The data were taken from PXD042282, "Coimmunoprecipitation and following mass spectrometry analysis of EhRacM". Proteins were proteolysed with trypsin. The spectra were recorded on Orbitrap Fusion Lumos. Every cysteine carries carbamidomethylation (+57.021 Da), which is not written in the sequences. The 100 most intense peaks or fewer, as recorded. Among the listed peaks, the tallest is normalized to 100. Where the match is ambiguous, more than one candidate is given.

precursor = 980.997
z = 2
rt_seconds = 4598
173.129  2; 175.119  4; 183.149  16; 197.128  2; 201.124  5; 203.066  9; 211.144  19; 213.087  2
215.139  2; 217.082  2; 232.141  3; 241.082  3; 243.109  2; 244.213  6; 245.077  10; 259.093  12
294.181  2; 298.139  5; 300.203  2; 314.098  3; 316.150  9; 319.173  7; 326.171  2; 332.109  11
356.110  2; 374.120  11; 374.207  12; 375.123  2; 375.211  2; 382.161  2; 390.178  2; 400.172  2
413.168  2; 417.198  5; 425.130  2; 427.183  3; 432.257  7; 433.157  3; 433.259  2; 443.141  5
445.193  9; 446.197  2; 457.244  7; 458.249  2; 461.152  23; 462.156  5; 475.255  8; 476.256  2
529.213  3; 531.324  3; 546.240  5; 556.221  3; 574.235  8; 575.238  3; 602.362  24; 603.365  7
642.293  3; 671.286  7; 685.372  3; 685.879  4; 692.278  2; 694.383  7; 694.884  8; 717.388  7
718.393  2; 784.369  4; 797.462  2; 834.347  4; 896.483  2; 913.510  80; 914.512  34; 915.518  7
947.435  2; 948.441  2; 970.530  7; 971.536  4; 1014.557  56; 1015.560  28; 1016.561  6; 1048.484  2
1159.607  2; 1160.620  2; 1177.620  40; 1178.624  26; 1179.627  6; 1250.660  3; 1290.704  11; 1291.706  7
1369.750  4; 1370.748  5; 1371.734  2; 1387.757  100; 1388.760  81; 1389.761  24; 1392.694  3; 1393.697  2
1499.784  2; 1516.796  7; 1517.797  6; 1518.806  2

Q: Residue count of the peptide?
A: Residues: 18.

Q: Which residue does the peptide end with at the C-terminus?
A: R = arginine.

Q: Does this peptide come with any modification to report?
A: Modifications to report: none.

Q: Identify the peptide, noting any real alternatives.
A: ISDEEPLYTPVDAVLSGR (prob. 99%)

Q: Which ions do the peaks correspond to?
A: 175.119 (y1), 232.141 (y2), 319.173 (y3), 432.257 (y4), 531.324 (y5), 602.362 (y6), 717.388 (y7), 913.510 (y9), 1014.557 (y10), 1177.620 (y11), 1290.704 (y12), 1387.757 (y13), 694.383 (y13++), 1516.796 (y14), 201.124 (b2), 316.150 (b3), 445.193 (b4), 574.235 (b5), 671.286 (b6), 784.369 (b7), 947.435 (b8), 1048.484 (b9), 896.483 (y9-NH3), 1159.607 (y11-H2O), 1369.750 (y13-H2O), 685.372 (y13-H2O++), 1499.784 (y14-NH3), 298.139 (b3-H2O), 427.183 (b4-H2O), 556.221 (b5-H2O), 173.129 (a2), 417.198 (a4), 546.240 (a5), 183.149 (int(PL-CO)), 197.128 (int(PV)), 203.066 (int(SD)), 211.144 (int(PL)), 217.082 (int(DE-CO)), 241.082 (int(EE-H2O)), 245.077 (int(DE)), 259.093 (int(EE)), 314.098 (int(SDE-H2O)), 332.109 (int(SDE)), 356.110 (int(DEE-H2O)), 374.120 (int(DEE)), 374.207 (int(PLY)), 461.152 (int(SDEE)), 475.255 (int(PLYT)), 375.123 (int(DEE) iso1), 375.211 (int(PLY) iso1), 433.259 (y4 iso1), 446.197 (b4 iso1), 462.156 (int(SDEE) iso1), 476.256 (int(PLYT) iso1), 575.238 (b5 iso1), 603.365 (y6 iso1), 685.879 (y13-H2O++ iso1), 694.884 (y13++ iso1), 718.393 (y7 iso1), 914.512 (y9 iso1), 915.518 (y9 iso2), 948.441 (b8 iso1), 1015.560 (y10 iso1), 1016.561 (y10 iso2), 1160.620 (y11-H2O iso1), 1178.624 (y11 iso1), 1179.627 (y11 iso2), 1291.706 (y12 iso1), 1370.748 (y13-H2O iso1), 1388.760 (y13 iso1), 1389.761 (y13 iso2), 1517.797 (y14 iso1), 1518.806 (y14 iso2)